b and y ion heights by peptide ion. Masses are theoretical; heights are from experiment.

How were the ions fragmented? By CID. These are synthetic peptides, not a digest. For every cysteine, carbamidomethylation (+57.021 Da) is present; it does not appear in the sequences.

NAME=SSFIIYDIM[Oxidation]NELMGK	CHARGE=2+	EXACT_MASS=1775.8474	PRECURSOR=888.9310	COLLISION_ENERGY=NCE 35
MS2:
1229.554 [100] <y(10)>
1066.491 [53] <y(9)>
1342.638 [37] <y(11)>
1573.728 [31] <b(13)>
838.380 [27] <y(7)>
691.344 [23] <y(6)>
548.308 [22] <b(5)>
1442.687 [21] <b(12)>
435.224 [20] <b(4)>
951.464 [19] <y(8)>
335.175 [18] <y(3)>
711.371 [14] <b(6)>
1086.518 [13] <b(9)>
826.398 [12] <b(7)>
1329.603 [12] <b(11)>
939.482 [12] <b(8)>
448.259 [11] <y(4)>
845.415 [9] <y(14)^2+>
728.365 [9] <y(12)^2+>
322.140 [7] <b(3)>
801.899 [6] <y(13)^2+>
1630.749 [5] <b(14)>
577.301 [5] <y(5)>
671.823 [5] <y(11)^2+>
1200.561 [4] <b(10)>
1455.722 [3] <y(12)>
615.281 [1] <y(10)^2+>
1602.791 [1] <y(13)>
476.236 [1] <y(8)^2+>
1689.823 [1] <y(14)>

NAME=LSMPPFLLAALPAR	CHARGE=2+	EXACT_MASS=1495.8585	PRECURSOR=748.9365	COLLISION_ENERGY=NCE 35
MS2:
583.358 [100] <y(11)^2+>
648.878 [19] <y(12)^2+>
1165.709 [14] <y(11)>
343.209 [7] <y(3)>
598.367 [7] <y(6)>
456.293 [7] <y(4)>
1068.656 [6] <y(10)>
711.451 [6] <y(7)>
527.330 [4] <y(5)>
786.422 [4] <b(7)>
1154.664 [4] <b(11)>
899.506 [3] <b(8)>
1041.580 [3] <b(10)>
824.535 [2] <y(8)>
970.543 [2] <b(9)>
692.394 [1] <y(13)^2+>
1296.750 [1] <y(12)>
673.338 [1] <b(6)>
971.604 [1] <y(9)>
534.832 [1] <y(10)^2+>
429.217 [1] <b(4)>
526.269 [1] <b(5)>
1383.782 [1] <y(13)>
1322.754 [1] <b(13)>
332.164 [1] <b(3)>
486.305 [1] <y(9)^2+>
1251.717 [1] <b(12)>
246.156 [1] <y(2)>
356.229 [1] <y(7)^2+>

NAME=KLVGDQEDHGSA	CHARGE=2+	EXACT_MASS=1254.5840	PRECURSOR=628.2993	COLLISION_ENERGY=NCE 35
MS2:
583.775 [100] <b(11)^2+>
1014.412 [50] <y(10)>
511.749 [47] <b(9)^2+>
915.344 [46] <y(9)>
540.259 [40] <b(10)^2+>
513.303 [31] <b(5)>
885.431 [30] <b(8)>
1127.496 [28] <y(11)>
743.295 [23] <y(7)>
615.237 [20] <y(6)>
770.404 [17] <b(7)>
371.167 [14] <y(4)>
564.252 [13] <y(11)^2+>
486.194 [13] <y(5)>
1022.490 [12] <b(9)>
341.255 [9] <b(3)>
372.151 [7] <y(7)^2+>
858.322 [6] <y(8)>
242.186 [6] <b(2)>
507.710 [6] <y(10)^2+>
398.276 [4] <b(4)>
458.176 [4] <y(9)^2+>
443.219 [2] <b(8)^2+>
641.362 [2] <b(6)>
1079.512 [1] <b(10)>
321.184 [1] <b(6)^2+>
234.108 [1] <y(3)>

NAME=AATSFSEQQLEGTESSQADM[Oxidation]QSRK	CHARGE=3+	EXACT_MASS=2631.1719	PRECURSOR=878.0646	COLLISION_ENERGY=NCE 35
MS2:
720.823 [100] <y(13)^2+>
841.886 [55] <y(15)^2+>
851.404 [27] <y(7)>
478.230 [17] <b(5)>
1192.548 [13] <b(11)>
577.267 [11] <y(10)^2+>
1063.505 [11] <b(10)>
950.421 [10] <b(9)>
692.312 [10] <y(12)^2+>
665.340 [9] <y(5)>
641.788 [9] <y(11)^2+>
333.174 [9] <y(5)^2+>
822.363 [9] <b(8)>
1153.527 [8] <y(10)>
565.262 [8] <b(6)>
694.304 [7] <b(7)>
390.687 [6] <y(6)^2+>
426.206 [6] <y(7)^2+>
331.161 [4] <b(4)>
780.367 [3] <y(6)>
490.235 [3] <y(8)^2+>
1249.570 [2] <b(12)>
1479.660 [2] <b(14)>
1440.638 [2] <y(13)>
1066.495 [1] <y(9)>
1350.617 [1] <b(13)>
1566.692 [1] <b(15)>
1852.820 [1] <b(18)>
518.305 [1] <y(4)>
303.214 [1] <y(2)>
1781.782 [1] <b(17)>
1383.617 [1] <y(12)>
1282.569 [1] <y(11)>
1281.075 [1] <y(23)^2+>
1967.846 [1] <b(19)>
979.463 [1] <y(8)>
1569.681 [1] <y(14)>
1682.765 [1] <y(15)>

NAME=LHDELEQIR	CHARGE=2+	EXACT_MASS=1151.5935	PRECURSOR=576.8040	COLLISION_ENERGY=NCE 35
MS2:
902.458 [100] <y(7)>
520.262 [67] <y(8)^2+>
251.150 [38] <b(2)>
787.431 [15] <y(6)>
545.304 [12] <y(4)>
658.388 [10] <y(5)>
366.177 [8] <b(3)>
495.220 [7] <b(4)>
608.304 [6] <b(5)>
416.262 [6] <y(3)>
737.346 [5] <b(6)>
978.489 [5] <b(8)>
865.405 [3] <b(7)>
175.119 [2] <y(1)>
288.203 [2] <y(2)>
1039.517 [1] <y(8)>
433.206 [1] <b(7)^2+>
489.748 [1] <b(8)^2+>
369.177 [1] <b(6)^2+>
329.698 [1] <y(5)^2+>

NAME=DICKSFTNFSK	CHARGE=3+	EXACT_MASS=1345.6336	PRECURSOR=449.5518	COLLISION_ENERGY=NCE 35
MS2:
559.769 [100] <y(9)^2+>
229.118 [8] <b(2)>
596.304 [5] <y(5)>
479.753 [4] <y(8)^2+>
495.256 [3] <y(4)>
426.700 [2] <b(7)^2+>
376.176 [1] <b(6)^2+>
298.656 [1] <y(5)^2+>
381.213 [1] <y(3)>
389.149 [1] <b(3)>
751.344 [1] <b(6)>
616.311 [1] <y(10)^2+>
743.372 [1] <y(6)>
372.190 [1] <y(6)^2+>
604.276 [1] <b(5)>
830.404 [1] <y(7)>
483.721 [1] <b(8)^2+>
415.706 [1] <y(7)^2+>
557.255 [1] <b(9)^2+>
234.145 [1] <y(2)>
600.771 [1] <b(10)^2+>
302.642 [1] <b(5)^2+>
517.244 [1] <b(4)>
852.392 [1] <b(7)>
147.113 [1] <y(1)>
248.132 [1] <y(4)^2+>
191.110 [1] <y(3)^2+>
259.126 [1] <b(4)^2+>
966.435 [1] <b(8)>
958.499 [1] <y(8)>

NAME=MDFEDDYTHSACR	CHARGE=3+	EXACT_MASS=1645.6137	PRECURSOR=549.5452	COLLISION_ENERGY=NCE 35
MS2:
700.780 [100] <y(11)^2+>
758.294 [65] <y(12)^2+>
627.246 [21] <y(10)^2+>
562.725 [13] <y(9)^2+>
247.075 [10] <b(2)>
247.113 [10] <y(4)^2+>
505.211 [6] <y(8)^2+>
447.698 [5] <y(7)^2+>
394.143 [3] <b(3)>
523.186 [3] <b(4)>
493.219 [2] <y(4)>
630.278 [1] <y(5)>
638.213 [1] <b(5)>
366.166 [1] <y(6)^2+>
753.240 [1] <b(6)>
406.187 [1] <y(3)>
621.224 [1] <b(10)^2+>
731.325 [1] <y(6)>
315.642 [1] <y(5)^2+>
894.389 [1] <y(7)>
577.708 [1] <b(9)^2+>
335.150 [1] <y(2)>
175.119 [1] <y(1)>
656.743 [1] <b(11)^2+>
916.303 [1] <b(7)>
1017.351 [1] <b(8)>
1009.416 [1] <y(8)>
1124.443 [1] <y(9)>
1312.479 [1] <b(11)>

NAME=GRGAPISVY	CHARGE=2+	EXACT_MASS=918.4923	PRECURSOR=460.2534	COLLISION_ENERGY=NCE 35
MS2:
369.716 [100] <b(8)^2+>
182.081 [47] <y(1)>
738.426 [30] <b(8)>
281.150 [22] <y(2)>
706.377 [19] <y(7)>
368.182 [16] <y(3)>
320.182 [13] <b(7)^2+>
439.241 [9] <b(5)>
271.151 [8] <b(3)>
214.130 [5] <b(2)>
639.357 [4] <b(7)>
342.188 [3] <b(4)>
578.318 [2] <y(5)>
649.356 [2] <y(6)>
481.266 [1] <y(4)>
220.124 [1] <b(5)^2+>
862.478 [1] <y(8)>

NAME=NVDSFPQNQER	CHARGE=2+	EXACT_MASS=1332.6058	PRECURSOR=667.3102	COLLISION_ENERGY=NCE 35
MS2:
771.374 [100] <y(6)>
1120.502 [28] <y(9)>
563.246 [14] <b(5)>
918.443 [13] <y(7)>
546.263 [13] <y(4)>
1005.475 [10] <y(8)>
560.755 [6] <y(9)^2+>
416.178 [5] <b(4)>
329.146 [5] <b(3)>
214.119 [4] <b(2)>
432.220 [3] <y(3)>
1159.501 [2] <b(10)>
304.162 [2] <y(2)>
788.357 [2] <b(7)>
610.289 [2] <y(10)^2+>
1030.459 [2] <b(9)>
386.191 [2] <y(6)^2+>
459.725 [1] <y(7)^2+>
902.400 [1] <b(8)>
674.322 [1] <y(5)>
503.241 [1] <y(8)^2+>
660.299 [1] <b(6)>
1219.570 [1] <y(10)>

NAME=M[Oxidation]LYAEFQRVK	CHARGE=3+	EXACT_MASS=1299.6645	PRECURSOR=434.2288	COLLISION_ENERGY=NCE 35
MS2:
520.780 [100] <y(8)^2+>
339.208 [31] <y(5)^2+>
439.248 [25] <y(7)^2+>
577.787 [19] <b(9)^2+>
577.322 [17] <y(9)^2+>
403.730 [17] <y(6)^2+>
530.341 [12] <y(4)>
261.127 [9] <b(2)>
424.190 [5] <b(3)>
677.409 [3] <y(5)>
624.270 [3] <b(5)>
402.282 [3] <y(3)>
528.253 [2] <b(8)^2+>
147.113 [1] <y(1)>
265.674 [1] <y(4)^2+>
495.227 [1] <b(4)>
806.452 [1] <y(6)>
246.181 [1] <y(2)>
771.338 [1] <b(6)>
877.489 [1] <y(7)>
1055.498 [1] <b(8)>
899.397 [1] <b(7)>
1040.552 [1] <y(8)>